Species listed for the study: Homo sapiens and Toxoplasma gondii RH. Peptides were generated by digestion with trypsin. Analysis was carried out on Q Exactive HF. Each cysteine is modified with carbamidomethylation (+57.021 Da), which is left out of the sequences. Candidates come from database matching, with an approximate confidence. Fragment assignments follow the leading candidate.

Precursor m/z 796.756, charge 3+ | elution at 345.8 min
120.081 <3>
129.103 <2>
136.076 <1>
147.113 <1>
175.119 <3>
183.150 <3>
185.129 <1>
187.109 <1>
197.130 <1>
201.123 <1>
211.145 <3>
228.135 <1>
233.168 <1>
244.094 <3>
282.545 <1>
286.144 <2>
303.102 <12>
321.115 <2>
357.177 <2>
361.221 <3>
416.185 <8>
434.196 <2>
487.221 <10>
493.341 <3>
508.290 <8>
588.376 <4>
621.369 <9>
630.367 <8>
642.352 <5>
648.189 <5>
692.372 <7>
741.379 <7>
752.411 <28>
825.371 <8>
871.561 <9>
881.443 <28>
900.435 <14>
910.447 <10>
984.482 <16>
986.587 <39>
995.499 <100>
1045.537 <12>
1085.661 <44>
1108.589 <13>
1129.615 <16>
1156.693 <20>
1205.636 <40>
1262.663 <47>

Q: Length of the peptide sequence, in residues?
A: Residues: 21.

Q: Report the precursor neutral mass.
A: Mass (neutral) 2387.246 Da, computed as (m/z − 1.00728) × 3.

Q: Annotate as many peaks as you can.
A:
120.081 imm F
175.119 y1
183.150 int PI-CO
187.109 int SV
211.145 int PI
228.135 int IN
244.094 int NE
357.177 int INE
361.221 y3
508.290 y4
621.369 y5
752.411 y6
881.443 y7
900.435 b8
995.499 y8
1108.589 y9
1205.636 y10
1262.663 y11

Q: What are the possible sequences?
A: EEIGKVDEILGPINEMLFSVR, 0.99

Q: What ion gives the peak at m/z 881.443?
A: Peak at m/z 881.443, assigned y7: the last 7 residues (EMLFSVR), charge 1+.

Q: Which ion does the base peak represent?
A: The annotation at m/z 995.499 is y8, which stands for the last 8 residues (NEMLFSVR), charge 1+.